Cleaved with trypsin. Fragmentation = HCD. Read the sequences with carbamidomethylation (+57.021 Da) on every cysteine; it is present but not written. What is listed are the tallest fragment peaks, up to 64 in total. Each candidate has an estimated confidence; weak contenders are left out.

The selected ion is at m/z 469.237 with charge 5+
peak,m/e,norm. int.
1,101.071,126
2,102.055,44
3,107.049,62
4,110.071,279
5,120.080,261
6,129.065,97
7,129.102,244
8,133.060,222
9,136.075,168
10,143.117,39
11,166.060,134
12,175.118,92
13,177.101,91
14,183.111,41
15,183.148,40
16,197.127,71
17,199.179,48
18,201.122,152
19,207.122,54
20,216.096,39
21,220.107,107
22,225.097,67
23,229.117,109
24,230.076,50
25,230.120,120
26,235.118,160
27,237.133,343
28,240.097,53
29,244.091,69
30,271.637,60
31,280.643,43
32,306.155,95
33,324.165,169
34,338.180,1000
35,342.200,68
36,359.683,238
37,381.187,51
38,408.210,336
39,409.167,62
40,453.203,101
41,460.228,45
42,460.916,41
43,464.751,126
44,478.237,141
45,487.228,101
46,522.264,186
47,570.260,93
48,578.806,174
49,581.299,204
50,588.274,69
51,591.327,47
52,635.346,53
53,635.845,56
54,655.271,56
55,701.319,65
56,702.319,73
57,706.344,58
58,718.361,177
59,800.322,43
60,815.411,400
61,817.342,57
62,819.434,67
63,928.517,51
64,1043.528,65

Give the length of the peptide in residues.
Residue count: 19.

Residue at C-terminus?
Arginine, symbol R.

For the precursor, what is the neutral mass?
First m/z − 1.00728, then × 5: 2341.149 Da.

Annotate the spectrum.
101.071: imm(Q)
110.071: imm(H)
136.075: imm(Y)
175.118: y1
201.122: int LD-CO
207.122: int PH-CO
216.096: int TN
225.097: int HS
229.117: int LD
230.076: int ND
235.118: int PH
237.133: b2
244.091: int DQ
306.155: b3-H2O
324.165: b3
338.180: y2
342.200: int ILD
359.683: y5(2+)
381.187: int HKD
408.210: y6(2+)
453.203: y3
464.751: y7(2+)
478.237: int PHKD
487.228: b4
522.264: y8(2+)
570.260: b5-H2O
578.806: y9(2+)
581.299: y4
588.274: b5
635.346: y10(2+)
635.845: y10(2+)+i
702.319: b6
718.361: y5
800.322: b7-NH3
815.411: y6
817.342: b7
1043.528: y8

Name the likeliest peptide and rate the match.
VHSYTNDQQILDLPHKDYR
Certainty: 0.99

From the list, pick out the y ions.
y1, y2, y3, y4, y5, y6, y7, y8, y9 and y10.